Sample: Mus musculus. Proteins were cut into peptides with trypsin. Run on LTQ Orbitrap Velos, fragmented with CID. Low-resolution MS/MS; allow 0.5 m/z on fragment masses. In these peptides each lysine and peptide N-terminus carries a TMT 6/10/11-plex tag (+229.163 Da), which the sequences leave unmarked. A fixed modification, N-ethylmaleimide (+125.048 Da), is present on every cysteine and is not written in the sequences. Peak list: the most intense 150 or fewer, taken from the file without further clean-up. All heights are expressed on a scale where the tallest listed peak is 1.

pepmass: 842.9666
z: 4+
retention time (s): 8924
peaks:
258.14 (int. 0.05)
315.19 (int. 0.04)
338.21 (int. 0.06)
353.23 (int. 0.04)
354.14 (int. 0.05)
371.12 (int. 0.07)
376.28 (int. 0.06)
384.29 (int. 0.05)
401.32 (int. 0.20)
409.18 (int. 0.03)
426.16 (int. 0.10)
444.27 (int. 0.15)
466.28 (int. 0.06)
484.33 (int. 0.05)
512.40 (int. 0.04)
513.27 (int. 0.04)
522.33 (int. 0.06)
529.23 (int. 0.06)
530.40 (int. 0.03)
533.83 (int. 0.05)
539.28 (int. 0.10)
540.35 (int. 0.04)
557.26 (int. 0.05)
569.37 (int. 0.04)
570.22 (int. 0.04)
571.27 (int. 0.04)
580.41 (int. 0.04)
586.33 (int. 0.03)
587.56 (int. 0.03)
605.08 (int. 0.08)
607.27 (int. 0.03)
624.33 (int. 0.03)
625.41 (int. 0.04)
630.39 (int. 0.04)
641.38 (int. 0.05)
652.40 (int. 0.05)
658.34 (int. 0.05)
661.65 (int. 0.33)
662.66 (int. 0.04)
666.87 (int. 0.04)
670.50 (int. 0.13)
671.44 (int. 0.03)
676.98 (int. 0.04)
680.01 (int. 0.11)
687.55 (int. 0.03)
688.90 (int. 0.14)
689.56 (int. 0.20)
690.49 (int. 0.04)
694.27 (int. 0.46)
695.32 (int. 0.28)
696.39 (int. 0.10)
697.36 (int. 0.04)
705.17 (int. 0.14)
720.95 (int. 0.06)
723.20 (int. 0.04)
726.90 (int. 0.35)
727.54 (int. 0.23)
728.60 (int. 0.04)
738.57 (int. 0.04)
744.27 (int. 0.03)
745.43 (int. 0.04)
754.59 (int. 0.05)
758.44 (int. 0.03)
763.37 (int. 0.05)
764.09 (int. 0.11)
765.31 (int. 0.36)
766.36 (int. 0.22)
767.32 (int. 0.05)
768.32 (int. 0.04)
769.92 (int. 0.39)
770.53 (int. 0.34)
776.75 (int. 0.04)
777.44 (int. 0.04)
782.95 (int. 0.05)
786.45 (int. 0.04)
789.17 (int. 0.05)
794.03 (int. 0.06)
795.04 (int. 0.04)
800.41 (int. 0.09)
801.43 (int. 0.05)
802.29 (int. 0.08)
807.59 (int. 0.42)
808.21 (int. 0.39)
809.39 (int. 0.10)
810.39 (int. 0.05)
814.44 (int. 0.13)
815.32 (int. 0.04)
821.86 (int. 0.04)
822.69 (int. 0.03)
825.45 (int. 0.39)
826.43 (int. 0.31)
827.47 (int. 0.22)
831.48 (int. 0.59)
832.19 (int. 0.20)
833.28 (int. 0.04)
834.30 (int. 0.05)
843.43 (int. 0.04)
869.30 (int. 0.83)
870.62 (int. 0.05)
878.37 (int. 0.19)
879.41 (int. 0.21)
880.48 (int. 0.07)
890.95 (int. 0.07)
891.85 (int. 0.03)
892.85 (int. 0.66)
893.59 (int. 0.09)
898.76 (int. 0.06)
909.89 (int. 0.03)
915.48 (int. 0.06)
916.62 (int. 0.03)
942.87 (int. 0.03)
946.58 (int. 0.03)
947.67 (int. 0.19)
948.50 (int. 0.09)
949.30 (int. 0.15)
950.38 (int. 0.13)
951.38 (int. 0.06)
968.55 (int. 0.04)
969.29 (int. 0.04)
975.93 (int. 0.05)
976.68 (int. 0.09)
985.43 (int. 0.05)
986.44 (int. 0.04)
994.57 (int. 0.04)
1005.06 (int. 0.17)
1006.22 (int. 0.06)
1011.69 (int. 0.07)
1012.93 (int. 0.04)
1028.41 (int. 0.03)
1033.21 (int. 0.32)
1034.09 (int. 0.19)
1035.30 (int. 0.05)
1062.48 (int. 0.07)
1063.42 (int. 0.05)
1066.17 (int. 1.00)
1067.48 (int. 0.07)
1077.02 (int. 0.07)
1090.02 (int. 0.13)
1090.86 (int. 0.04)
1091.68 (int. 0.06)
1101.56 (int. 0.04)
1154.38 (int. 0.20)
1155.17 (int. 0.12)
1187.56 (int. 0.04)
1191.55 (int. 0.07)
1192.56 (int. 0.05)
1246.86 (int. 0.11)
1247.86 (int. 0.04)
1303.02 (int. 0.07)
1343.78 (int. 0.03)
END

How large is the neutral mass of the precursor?
Computed: 3367.837 Da. Method: (m/z − 1.00728) × 4.

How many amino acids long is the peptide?
The peptide is 27 residues long.

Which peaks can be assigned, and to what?
  338.21 y2
  466.28 y3
  694.27 y4
  765.31 y5
  878.37 y6
  949.30 y7
  1062.48 y8
  1191.55 y9
  605.08 b8 2+
  661.65 b9 2+
  705.17 b10 2+
  947.67 b14 2+
  1005.06 b16 2+
  1033.21 b17 2+
  1090.02 b18 2+
  1154.38 b19 2+
  766.36 y5 isotope
  1063.42 y8 isotope
  1192.56 y9 isotope

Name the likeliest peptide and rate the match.
SPKPVVAAISGSCLGGGLELAIACQYR 90%

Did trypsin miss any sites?
No missed cleavages.

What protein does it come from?
Trifunctional enzyme subunit alpha, mitochondrial (Hadha, Q8BMS1), residues 133 to 159.